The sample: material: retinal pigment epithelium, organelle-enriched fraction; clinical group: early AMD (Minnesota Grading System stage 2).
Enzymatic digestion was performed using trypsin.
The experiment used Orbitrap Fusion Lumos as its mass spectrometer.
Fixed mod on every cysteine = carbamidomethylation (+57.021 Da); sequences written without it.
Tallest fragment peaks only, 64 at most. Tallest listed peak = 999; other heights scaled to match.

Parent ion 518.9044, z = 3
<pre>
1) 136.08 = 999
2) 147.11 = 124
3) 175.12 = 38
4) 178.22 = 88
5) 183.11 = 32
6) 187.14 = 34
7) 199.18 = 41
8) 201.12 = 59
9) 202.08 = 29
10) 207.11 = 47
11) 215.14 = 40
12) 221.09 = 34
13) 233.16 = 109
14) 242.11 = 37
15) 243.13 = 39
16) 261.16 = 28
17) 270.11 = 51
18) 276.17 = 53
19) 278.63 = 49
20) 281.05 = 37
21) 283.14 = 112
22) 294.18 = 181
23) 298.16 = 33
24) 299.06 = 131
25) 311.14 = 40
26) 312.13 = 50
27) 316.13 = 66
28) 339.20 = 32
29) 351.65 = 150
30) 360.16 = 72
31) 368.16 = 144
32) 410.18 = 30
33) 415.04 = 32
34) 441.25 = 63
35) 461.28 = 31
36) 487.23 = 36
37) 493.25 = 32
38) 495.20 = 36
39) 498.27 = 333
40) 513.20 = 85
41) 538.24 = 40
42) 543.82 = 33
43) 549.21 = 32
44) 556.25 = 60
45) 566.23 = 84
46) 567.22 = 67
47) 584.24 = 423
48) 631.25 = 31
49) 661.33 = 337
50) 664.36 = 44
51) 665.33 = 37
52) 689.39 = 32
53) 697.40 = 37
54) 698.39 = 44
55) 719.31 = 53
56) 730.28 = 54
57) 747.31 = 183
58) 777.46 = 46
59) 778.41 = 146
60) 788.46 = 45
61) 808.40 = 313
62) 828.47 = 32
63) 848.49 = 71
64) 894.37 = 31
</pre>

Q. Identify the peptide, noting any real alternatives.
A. SSHSNAYFYGFFK - 0.99

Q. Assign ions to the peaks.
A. 147.11 y1 +K; 294.18 y2 +F; 441.25 y3 +F; 498.27 y4 +G; 661.33 y5 +Y; 808.40 y6 +F; 312.13 b3 +SSH; 513.20 b5 +SN; 584.24 b6 +A; 747.31 b7 +Y; 894.37 b8 +F; 276.17 y2-H2O; 495.20 b5-H2O; 566.23 b6-H2O; 730.28 b7-NH3; 556.25 a6; 719.31 a7; 202.08 internal-SN; 221.09 internal-YG; 283.14 internal-YF-CO; 311.14 internal-YF; 368.16 internal-FYG; 410.18 internal-HSNA; 136.08 imm. Y

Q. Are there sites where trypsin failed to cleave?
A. None were missed.

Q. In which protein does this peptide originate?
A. CAAX prenyl protease 1 homolog (ZMPSTE24, O75844), residues 261 to 273.

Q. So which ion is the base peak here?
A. The ion at m/z 136.08 is imm. Y, corresponding to the immonium ion of tyrosine.